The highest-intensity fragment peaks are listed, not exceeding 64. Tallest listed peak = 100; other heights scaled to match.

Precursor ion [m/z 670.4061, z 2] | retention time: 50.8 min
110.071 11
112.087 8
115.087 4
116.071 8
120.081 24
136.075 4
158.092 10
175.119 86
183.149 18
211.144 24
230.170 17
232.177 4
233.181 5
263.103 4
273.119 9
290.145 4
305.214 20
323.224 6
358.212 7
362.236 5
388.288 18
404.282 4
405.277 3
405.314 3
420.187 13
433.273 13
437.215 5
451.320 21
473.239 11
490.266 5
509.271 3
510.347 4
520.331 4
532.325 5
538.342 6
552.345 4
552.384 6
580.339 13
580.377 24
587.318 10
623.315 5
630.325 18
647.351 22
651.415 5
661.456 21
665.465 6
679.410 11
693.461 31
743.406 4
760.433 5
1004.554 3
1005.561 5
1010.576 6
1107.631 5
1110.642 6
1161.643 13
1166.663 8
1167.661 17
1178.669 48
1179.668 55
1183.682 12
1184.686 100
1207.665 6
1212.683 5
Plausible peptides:
1. K[TMTpro]FLPLFDR, weak, 45%
2. [TMTpro]-KFLPLFDR, very weak, 25%
Localization is not certain.
Precursor neutral mass: 1338.798 Da
Assignments under the best match: y1 175.119, y2 290.145, y3 437.215, y5 647.351, y6 760.433, b2 580.377, b3 693.461, y1-NH3 158.092, y2-NH3 273.119, y3-NH3 420.187, y5-NH3 630.325, y6-NH3 743.406, a1 405.314, a2 552.384, a3 665.465, internal FLP 358.212, internal PLFD 473.239, imm. R-NH3 112.087, imm. F 120.081, intact tag 305.214

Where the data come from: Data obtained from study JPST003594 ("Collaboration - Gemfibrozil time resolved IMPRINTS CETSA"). Material from Homo sapiens was analysed. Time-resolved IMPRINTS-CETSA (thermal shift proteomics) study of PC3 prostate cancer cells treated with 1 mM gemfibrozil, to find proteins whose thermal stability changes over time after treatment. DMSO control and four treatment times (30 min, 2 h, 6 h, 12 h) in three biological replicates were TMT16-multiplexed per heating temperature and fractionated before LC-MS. Conditions of this sample: strain: PC3; fraction: 18. Digestion of the proteins employed trypsin. Instrument and fragmentation method: Q Exactive, HCD.